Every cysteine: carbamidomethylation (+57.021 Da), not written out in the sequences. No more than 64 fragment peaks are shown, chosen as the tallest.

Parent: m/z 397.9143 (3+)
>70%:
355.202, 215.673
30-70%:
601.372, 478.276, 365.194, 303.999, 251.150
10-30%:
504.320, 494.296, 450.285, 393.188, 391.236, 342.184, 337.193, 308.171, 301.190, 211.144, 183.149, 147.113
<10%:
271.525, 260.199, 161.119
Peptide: IHNLIPIMLK
Confidence in the match: 99%
Elemental formula: C56H98N14O12S; Monoisotopic mass: 1190.7209 Da; Error: +0.1 ppm; Bond coverage: 8 of 9; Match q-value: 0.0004; Taxon: Bos taurus; Measured neutral mass: 1190.721 Da; Stretches of unproven order: I1-H2
Peak labels:
y_1 147.113
y_2 260.199
y_3 391.236
y_4 504.320
y_5 601.372
y_5²⁺ 301.190
b_2 251.150
b_3 365.194
b_4 478.276
a_3 337.193
a_4 450.285
int(IP-CO) 183.149
int(IP) 211.144
int(PIM) 342.184

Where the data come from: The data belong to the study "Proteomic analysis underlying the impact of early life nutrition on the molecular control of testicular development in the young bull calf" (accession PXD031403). The sample was taken from Bos taurus. Recorded for this sample: material: testes parenchyma. Proteins were proteolysed with trypsin. Instrument and fragmentation method: Q Exactive, HCD.